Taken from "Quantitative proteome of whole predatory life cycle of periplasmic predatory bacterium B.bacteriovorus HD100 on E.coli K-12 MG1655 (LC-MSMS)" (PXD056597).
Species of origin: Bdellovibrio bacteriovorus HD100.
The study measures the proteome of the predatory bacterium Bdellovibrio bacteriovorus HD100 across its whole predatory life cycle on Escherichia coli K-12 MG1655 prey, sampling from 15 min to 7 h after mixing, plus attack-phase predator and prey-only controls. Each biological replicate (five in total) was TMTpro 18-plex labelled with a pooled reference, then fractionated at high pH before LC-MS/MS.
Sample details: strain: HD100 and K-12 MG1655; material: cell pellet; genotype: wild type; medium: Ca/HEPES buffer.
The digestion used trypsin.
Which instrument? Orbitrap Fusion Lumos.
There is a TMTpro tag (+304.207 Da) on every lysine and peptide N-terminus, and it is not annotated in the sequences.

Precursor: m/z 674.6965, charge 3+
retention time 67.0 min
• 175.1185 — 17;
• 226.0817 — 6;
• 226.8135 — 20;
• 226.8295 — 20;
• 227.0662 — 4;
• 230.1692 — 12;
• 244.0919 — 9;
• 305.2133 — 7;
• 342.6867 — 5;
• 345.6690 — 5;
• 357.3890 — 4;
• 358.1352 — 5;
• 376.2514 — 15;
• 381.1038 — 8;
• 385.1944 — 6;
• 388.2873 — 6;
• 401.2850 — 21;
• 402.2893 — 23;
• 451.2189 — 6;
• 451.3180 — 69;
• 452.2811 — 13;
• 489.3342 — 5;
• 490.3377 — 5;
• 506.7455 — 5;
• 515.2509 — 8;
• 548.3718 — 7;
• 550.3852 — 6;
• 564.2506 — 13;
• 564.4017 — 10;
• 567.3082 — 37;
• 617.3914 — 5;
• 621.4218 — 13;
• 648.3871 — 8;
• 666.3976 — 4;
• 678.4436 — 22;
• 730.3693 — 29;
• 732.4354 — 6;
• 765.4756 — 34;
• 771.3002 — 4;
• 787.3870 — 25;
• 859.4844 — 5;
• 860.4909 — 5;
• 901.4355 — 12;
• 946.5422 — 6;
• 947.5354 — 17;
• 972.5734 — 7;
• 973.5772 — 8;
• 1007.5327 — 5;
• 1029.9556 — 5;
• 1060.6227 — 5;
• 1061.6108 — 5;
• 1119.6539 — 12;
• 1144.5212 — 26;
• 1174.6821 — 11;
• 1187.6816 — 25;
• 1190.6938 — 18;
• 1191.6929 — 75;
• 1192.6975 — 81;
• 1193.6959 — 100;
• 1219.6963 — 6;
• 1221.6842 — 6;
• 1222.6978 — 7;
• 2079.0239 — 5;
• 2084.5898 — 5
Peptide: FDYGNQDISGGIK (secure, 99%)
Chemical formula: C78[13C]14H142N18[15N]4O28 | Calculated mass: 2021.0715 Da | Mass error: -1.9 ppm | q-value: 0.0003 | Protein match: beta-lactamase (Bd3212, Q6MIE8) | Protein's organism: Bdellovibrio bacteriovorus
Labelled peaks:
305.2133	tag ion
358.1352	int NQD
451.3180	y1
452.2811	b1
564.4017	y2
567.3082	b2
621.4218	y3
678.4436	y4
730.3693	b3
765.4756	y5
787.3870	b4
901.4355	b5
1144.5212	b7